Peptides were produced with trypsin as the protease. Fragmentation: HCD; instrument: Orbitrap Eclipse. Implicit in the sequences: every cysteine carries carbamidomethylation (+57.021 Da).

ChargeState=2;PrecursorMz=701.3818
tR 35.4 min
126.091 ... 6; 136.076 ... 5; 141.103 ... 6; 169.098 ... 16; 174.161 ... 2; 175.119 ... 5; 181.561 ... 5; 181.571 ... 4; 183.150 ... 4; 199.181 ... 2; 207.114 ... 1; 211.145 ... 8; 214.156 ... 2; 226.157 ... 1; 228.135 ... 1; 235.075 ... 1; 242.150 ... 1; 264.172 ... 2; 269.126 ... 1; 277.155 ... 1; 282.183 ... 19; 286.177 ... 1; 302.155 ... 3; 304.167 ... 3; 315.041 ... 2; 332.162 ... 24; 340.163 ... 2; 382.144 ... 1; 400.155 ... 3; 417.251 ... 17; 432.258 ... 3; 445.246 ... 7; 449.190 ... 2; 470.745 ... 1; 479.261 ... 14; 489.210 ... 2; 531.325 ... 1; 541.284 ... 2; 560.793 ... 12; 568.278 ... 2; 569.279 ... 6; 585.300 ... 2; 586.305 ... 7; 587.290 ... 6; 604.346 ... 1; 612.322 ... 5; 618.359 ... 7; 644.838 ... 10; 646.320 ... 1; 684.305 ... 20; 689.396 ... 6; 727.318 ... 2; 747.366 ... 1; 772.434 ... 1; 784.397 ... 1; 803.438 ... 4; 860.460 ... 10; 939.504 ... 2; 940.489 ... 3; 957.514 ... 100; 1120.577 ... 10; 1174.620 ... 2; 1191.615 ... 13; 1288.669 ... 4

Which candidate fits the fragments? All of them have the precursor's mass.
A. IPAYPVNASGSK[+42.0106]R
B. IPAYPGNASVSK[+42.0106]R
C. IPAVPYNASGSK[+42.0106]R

B, namely IPAYPGNASVSK[+42.0106]R. Matching the b and y ions to the spectrum gives 13 for A, 18 for B and 9 for C.

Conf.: almost certain, 99%
Identified fragments: 175.119 y1+, 432.258 y3+, 531.325 y4+, 618.359 y5+, 689.396 y6+, 803.438 y7+, 860.460 y8+, 957.514 y9+, 479.261 y9++, 1120.577 y10+, 560.793 y10++, 1191.615 y11+, 1288.669 y12+, 644.838 y12++, 211.145 b2+, 282.183 b3+, 445.246 b4+, 784.397 b8+, 939.504 y9-H2O+, 940.489 y9-NH3+, 470.745 y9-NH3++, 264.172 b3-H2O+, 183.150 a2+, 417.251 a4+, 141.103 internal-PA-CO, 169.098 internal-PA, 269.126 internal-PGN, 332.162 internal-PAY, 340.163 internal-PGNA, 126.091 immonium K(ac)-NH3, 136.076 immonium Y